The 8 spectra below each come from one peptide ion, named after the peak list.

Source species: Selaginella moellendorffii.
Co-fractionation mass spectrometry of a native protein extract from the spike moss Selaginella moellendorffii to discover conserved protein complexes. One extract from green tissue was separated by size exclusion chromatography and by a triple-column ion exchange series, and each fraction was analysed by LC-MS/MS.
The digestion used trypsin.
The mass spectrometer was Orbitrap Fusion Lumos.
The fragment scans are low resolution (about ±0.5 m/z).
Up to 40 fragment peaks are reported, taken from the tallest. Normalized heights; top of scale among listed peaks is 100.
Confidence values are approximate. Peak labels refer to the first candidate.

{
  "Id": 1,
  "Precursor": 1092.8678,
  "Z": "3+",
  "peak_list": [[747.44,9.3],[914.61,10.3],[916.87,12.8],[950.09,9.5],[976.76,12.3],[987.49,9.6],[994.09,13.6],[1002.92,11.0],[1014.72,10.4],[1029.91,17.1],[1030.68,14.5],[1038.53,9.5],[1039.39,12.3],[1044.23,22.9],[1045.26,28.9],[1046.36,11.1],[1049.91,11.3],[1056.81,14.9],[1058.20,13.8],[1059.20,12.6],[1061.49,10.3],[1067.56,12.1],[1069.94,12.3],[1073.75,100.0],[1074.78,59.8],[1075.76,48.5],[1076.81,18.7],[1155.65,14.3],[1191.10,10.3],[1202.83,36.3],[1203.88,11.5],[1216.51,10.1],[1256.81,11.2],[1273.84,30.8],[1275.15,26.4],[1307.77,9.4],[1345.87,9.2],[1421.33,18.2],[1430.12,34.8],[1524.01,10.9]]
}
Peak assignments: 747.44 is y7, 976.76 is y9 +TQ, 1073.75 is y10 +P, 1202.83 is y11 +E, 1273.84 is y12 +A, 916.87 is b17 2+, 1002.92 is b19 2+ +TA, 1044.23 is y20 2+ or y30 3+, 1256.81 is y12-NH3 or b24-H2O 2+, 1074.78 is y10 isotope, 1203.88 is y11 isotope
Potential peptides:
1. FSSLADILTNKPEESAQTAAEPTQNNVGESK: probable

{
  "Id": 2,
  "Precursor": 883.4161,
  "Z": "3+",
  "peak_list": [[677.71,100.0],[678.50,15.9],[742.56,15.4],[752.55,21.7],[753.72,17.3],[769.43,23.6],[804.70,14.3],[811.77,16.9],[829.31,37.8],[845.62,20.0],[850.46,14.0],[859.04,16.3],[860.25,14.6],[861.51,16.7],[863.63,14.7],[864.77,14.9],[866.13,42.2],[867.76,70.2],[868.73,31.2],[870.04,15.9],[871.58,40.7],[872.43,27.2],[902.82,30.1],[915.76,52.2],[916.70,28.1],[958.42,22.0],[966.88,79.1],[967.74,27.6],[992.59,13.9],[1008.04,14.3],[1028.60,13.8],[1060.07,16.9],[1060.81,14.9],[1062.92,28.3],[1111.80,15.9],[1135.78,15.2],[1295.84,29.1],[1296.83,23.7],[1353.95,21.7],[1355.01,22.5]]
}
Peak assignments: 752.55 is y6, 915.76 is y7 +Y, 1028.60 is y8 +L, 1353.95 is y11 +PNN, 677.71 is y11 2+, 829.31 is y14 2+ +SSE, 902.82 is y15 2+ +F, 966.88 is y16 2+ +Q, 845.62 is b9, 992.59 is b10 +F, 1295.84 is b13 +SSE, 867.76 is b17 2+, 1062.92 is b20 2+ +YNL, 916.70 is y7 isotope, 1296.83 is b13 isotope, 1355.01 is y11 isotope
Potential peptides:
1. NGNSSASVQFSSEPNNLYNLNTYK: probable

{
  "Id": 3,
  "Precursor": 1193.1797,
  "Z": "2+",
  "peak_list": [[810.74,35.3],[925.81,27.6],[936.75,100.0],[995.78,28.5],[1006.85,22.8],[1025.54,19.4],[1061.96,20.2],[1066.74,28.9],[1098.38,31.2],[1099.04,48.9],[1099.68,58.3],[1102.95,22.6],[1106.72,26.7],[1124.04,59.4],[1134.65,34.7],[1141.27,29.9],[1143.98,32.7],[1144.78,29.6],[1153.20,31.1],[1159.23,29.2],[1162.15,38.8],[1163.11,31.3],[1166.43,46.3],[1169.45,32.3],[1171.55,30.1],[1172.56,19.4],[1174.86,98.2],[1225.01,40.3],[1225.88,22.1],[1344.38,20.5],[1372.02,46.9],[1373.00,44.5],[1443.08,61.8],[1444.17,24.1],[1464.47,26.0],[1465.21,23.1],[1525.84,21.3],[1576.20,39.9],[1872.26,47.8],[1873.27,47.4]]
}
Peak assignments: 810.74 is y8, 995.78 is y10 +NA, 1066.74 is y11 +A, 1124.04 is y12 +G, 1225.01 is y13 +T, 1372.02 is y14 +F, 1443.08 is y15 +A, 1006.85 is y22 2+, 1576.20 is b17, 925.81 is b10-H2O, 1143.98 is b12-H2O, 1225.88 is y13 isotope, 1373.00 is y14 isotope, 1444.17 is y15 isotope
Potential peptides:
1. FLLLAGTGAVAFTGANAPASLVPVK: probable

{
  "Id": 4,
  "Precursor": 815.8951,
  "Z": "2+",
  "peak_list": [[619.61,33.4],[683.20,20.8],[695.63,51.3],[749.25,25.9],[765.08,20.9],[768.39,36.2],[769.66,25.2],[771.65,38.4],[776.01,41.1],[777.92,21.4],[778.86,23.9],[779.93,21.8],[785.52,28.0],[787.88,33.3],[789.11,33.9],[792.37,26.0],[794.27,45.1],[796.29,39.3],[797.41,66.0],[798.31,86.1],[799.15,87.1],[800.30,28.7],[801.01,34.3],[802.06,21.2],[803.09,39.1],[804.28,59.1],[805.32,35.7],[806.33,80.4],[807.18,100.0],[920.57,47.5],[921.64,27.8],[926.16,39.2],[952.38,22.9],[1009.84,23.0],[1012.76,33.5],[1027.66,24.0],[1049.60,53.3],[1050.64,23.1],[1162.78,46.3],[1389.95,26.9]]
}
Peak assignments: 619.61 is y5, 920.57 is y7 +DW, 1049.60 is y8 +E, 1162.78 is y9 +L, 1389.95 is y11 +QV, 695.63 is y11 2+, 1012.76 is b8, 807.18 is precursor-H2O 2+, 921.64 is y7 isotope, 1050.64 is y8 isotope
Potential peptides:
1. IQQVLEDWSDNQR: confident

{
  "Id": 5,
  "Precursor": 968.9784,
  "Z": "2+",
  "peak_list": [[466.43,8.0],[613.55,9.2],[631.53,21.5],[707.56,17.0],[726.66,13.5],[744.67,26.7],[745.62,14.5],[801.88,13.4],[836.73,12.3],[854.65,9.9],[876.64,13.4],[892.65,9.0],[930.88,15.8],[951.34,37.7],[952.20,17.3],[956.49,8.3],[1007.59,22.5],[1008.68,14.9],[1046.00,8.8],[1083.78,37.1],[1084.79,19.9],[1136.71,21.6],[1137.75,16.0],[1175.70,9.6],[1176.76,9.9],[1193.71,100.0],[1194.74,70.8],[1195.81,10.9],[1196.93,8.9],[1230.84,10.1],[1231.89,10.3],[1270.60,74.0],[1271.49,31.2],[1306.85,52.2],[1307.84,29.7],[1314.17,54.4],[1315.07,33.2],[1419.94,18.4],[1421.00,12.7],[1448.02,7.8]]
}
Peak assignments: 707.56 is y6, 892.65 is y8 +NA, 1007.59 is y9 +D, 1136.71 is y10 +E, 1193.71 is y11 +G, 1306.85 is y12 +L, 1419.94 is y13 +I, 631.53 is b6, 744.67 is b7 +L, 930.88 is b9 +GE, 1046.00 is b10 +D, 1230.84 is b12 +NA, 1175.70 is y11-H2O, 1176.76 is y11-NH3, 613.55 is b6-H2O, 726.66 is b7-H2O, 801.88 is b8 or y15-H2O 2+, 745.62 is b7 isotope, 1008.68 is y9 isotope, 1137.75 is y10 isotope, 1194.74 is y11 isotope, 1307.84 is y12 isotope, 1421.00 is y13 isotope
Potential peptides:
1. GLFSLILGEDNATDDTQK: probable

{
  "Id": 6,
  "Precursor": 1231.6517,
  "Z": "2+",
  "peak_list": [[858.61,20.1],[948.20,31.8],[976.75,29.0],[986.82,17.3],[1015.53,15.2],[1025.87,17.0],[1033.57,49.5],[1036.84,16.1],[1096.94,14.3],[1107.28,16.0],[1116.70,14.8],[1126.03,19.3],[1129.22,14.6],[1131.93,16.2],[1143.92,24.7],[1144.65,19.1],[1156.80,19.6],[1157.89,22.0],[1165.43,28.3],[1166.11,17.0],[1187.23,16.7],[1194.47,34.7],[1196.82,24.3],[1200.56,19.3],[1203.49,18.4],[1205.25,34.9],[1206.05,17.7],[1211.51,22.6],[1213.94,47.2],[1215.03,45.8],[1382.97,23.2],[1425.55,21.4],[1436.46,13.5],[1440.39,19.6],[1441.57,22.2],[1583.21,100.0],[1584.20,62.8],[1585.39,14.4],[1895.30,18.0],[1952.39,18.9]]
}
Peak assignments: 858.61 is y8, 986.82 is y9 +Q, 1156.80 is y11 +GI, 1583.21 is y15, 1895.30 is y18 +PSQ, 948.20 is y18 2+, 1952.39 is y19 +G, 976.75 is y19 2+, 1036.84 is a11, 1584.20 is y15 isotope
Potential peptides:
1. AVLNIGPSQPSELGIQENAQGLAR: probable

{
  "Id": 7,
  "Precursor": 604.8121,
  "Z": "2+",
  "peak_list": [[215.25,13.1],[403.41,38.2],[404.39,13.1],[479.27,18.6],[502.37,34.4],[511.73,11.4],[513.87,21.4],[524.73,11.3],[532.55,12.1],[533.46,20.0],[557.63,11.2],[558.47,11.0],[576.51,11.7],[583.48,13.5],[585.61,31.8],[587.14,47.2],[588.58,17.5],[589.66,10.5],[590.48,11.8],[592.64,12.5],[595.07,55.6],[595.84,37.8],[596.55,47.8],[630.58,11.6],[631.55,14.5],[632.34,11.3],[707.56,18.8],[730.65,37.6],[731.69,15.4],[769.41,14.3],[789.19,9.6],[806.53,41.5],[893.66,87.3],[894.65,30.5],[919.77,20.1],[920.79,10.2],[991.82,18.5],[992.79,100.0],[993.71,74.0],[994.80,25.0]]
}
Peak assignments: 403.41 is y3 +LDR, 502.37 is y4 +V, 730.65 is y6 +EV, 893.66 is y7 +Y, 992.79 is y8 +V, 479.27 is b4, 707.56 is b6 +EV, 806.53 is b7 +V, 919.77 is b8 +L, 583.48 is y5-H2O, 590.48 is b5-H2O, 404.39 is y3 isotope, 731.69 is y6 isotope, 894.65 is y7 isotope, 920.79 is b8 isotope, 993.71 is y8 isotope
Potential peptides:
1. DTVYEVVLDR: confident

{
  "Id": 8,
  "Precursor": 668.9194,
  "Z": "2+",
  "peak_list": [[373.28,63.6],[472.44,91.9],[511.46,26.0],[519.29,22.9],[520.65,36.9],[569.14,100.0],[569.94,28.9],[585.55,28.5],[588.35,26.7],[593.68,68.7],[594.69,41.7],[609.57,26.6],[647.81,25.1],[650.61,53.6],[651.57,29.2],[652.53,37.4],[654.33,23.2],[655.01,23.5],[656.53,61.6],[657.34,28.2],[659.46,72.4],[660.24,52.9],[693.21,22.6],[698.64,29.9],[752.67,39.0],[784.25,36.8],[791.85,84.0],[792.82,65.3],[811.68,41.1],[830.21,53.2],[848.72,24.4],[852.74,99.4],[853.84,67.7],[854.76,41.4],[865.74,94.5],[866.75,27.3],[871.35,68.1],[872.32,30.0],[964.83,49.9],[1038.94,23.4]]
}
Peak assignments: 373.28 is y3 +PTR, 472.44 is y4 +V, 585.55 is y5 +L, 698.64 is y6 +I, 811.68 is y7 +L, 1038.94 is y9 +QV, 752.67 is b7, 865.74 is b8 +L, 964.83 is b9 +V, 848.72 is b8-NH3, 866.75 is b8 isotope
Potential peptides:
1. NAIQVLILVPTR: confident